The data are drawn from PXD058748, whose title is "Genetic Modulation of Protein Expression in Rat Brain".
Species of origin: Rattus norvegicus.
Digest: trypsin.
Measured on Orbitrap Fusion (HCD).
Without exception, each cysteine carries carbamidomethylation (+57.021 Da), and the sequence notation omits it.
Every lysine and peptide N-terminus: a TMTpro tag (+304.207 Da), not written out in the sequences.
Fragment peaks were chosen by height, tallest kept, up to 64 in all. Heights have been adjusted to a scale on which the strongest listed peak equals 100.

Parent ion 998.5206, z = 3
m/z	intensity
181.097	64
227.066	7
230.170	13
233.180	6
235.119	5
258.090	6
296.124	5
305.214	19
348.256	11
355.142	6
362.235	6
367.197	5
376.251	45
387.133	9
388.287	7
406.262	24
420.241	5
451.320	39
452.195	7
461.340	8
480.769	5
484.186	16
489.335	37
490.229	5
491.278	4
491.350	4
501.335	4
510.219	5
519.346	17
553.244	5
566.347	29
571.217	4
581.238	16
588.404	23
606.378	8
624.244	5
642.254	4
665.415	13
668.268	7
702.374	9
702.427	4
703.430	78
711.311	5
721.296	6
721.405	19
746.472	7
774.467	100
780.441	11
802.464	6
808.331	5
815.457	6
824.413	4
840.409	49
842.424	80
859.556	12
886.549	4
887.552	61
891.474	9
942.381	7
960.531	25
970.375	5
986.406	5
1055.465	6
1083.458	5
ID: AIVDALPPPCESACALPM(ox)DVDK (0.90)
Mods: oxidation on M18 | Formula: C117[13C]14H215N27[15N]4O41S3 | Error: +6.5 ppm | Matched intensity: 57% | Protein: inorganic diphosphatase (Ppa1, Q499R7) | Residues: 303-324 | Stretches of unproven order: P7-M18
Assignments: 258.090: internal PC, 305.214: tag ion, 348.256: a1+, 355.142: internal PPC, 376.251: b1+, 387.133: internal PCE, 451.320: y1+, 452.195: internal PPPC, 461.340: a2+, 484.186: internal PPCE, 489.335: b2+, 566.347: y2+, 571.217: internal PPCES, 581.238: internal PPPCE, 588.404: b3+, 642.254: internal PPCESA, 665.415: y3+, 668.268: internal PPPCES, 703.430: b4+, 746.472: a5+, 774.467: b5+, 780.441: y4+, 859.556: a6+, 887.552: b6+, 960.531: y6-CH4SO+